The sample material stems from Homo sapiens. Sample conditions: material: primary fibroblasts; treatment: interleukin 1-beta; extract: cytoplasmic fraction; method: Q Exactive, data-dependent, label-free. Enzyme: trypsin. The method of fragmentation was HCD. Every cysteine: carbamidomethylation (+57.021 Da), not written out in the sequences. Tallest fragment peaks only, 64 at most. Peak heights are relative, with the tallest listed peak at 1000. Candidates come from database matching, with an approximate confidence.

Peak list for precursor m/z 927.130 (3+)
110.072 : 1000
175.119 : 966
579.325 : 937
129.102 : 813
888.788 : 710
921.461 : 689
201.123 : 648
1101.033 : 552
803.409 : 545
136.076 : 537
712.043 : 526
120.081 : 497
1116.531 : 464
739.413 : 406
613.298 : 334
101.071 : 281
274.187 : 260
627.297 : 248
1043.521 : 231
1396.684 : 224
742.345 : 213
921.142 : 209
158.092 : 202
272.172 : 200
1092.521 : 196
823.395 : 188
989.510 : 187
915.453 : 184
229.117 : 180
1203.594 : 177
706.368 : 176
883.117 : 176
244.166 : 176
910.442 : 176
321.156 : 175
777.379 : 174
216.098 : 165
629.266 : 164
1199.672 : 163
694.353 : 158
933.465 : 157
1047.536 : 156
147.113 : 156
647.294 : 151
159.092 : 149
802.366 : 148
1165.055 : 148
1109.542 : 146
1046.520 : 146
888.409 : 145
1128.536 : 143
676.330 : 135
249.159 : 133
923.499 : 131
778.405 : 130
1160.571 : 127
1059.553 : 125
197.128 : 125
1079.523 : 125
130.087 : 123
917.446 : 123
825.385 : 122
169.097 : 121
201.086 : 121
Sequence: DLQSSDRLSNHISSLFREDQIYR
Match probability: 90%
Molecular formula: C118H187N37O41 | Explained intensity: 58% | Cleavages seen: 11 of 22 | Observed mass: 2778.368 Da
Peak annotations: immonium Q 101.071 | immonium H 110.072 | immonium F 120.081 | immonium Y 136.076 | y1-NH3+ 158.092 | y1+ 175.119 | a2+ 201.123 | internal QS 216.098 | b2+ 229.117 | y2-NH3+ 321.156 | y4+ 579.325 | b11++ 627.297 | y5+ 694.353 | b7+ 802.366 | y6+ 823.395 | y22+++ 888.788 | b8+ 915.453 | p-NH3+++ 921.461 | y16++ 989.510 | b18++ 1043.521 | b19-NH3++ 1092.521 | b19++ 1101.033 | y8-NH3+ 1109.542 | b10+ 1116.531 | b20++ 1165.055 | y20-NH3++ 1203.594 | y11-NH3+ 1396.684